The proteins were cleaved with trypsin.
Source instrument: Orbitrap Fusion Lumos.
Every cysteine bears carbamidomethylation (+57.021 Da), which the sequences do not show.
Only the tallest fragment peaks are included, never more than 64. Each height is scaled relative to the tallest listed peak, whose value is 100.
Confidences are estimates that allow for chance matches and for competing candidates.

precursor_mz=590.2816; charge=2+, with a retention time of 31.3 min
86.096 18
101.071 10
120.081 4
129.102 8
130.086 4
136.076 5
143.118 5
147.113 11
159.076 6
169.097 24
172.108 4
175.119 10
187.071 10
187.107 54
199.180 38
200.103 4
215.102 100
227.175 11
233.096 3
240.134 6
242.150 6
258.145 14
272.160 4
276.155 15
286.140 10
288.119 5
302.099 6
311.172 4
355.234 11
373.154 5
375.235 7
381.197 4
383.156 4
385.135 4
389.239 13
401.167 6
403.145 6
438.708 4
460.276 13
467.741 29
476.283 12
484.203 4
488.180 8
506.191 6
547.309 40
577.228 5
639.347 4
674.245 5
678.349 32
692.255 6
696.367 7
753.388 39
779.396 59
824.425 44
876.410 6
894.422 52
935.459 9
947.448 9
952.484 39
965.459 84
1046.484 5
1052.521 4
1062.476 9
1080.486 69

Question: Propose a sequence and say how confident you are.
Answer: VDADTMSAIEK - 0.99

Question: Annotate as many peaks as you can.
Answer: y1 at 147.113; y2 at 276.155; y3 at 389.239; y4 at 460.276; y5 at 547.309; y6 at 678.349; y7 at 779.396; y8 at 894.422; y9 at 965.459; y10 at 1080.486; b2 at 215.102; b3 at 286.140; b4 at 401.167; y1-H2O at 129.102; y1-NH3 at 130.086; y7-H2O 2+ at 381.197; y8-H2O at 876.410; y8-H2O 2+ at 438.708; y9-H2O at 947.448; y10-H2O at 1062.476; b4-H2O at 383.156; b5-H2O at 484.203; a2 at 187.107; a3 at 258.145; internal-SA at 159.076; internal-DA at 187.071; internal-TM at 233.096; internal-SAI at 272.160; internal-ADT at 288.119; internal-DAD at 302.099; internal-DADT at 403.145; imm. L/I at 86.096
Probably co-isolated: IIQAGGYTSIR [z=2] - y1 at 175.119; b2 at 227.175; b3 at 355.234; y3 at 375.235; y4 at 476.283; y5 at 639.347; y6 at 696.367; y7 at 753.388; y8 at 824.425; y9 at 952.484